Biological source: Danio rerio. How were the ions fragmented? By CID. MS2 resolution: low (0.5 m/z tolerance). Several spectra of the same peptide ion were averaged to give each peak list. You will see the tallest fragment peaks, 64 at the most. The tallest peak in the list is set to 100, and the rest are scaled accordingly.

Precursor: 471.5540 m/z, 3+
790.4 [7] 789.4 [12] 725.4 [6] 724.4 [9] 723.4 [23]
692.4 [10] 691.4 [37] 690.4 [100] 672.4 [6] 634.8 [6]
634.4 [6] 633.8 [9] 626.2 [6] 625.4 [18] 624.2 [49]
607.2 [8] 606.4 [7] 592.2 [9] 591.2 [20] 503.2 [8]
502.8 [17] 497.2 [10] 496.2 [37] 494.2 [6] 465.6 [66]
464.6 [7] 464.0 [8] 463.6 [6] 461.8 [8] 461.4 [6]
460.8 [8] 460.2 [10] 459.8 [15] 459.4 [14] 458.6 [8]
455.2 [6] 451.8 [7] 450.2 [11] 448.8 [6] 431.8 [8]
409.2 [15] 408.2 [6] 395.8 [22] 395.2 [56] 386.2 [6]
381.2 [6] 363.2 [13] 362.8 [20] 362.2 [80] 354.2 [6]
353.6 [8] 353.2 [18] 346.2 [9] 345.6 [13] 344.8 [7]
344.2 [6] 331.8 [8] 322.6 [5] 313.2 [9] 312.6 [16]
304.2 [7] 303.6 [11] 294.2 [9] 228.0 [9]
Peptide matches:
- RFDDGVVQSDM(+15.99)K (very strong, 99%)
Molecular formula: C58H93N17O22S; Theoretical neutral mass: 1411.6402 Da; Explained intensity: 63%; Cleavages seen: 8 of 11
Peak annotations:
mz,ion
294.2,y2
409.2,y3
496.2,y4
624.2,y5
312.6,y5++
723.4,y6
362.2,y6++
304.2,b2
591.2,b5
690.4,b6
345.6,b6++
789.4,b7
395.2,b7++
459.4,b8++
502.8,b9++
633.8,b11++
607.2,y5-NH3
465.6,p-H2O+++
497.2,y4 13C
592.2,b5 13C
691.4,b6 13C
724.4,y6 13C
790.4,b7 13C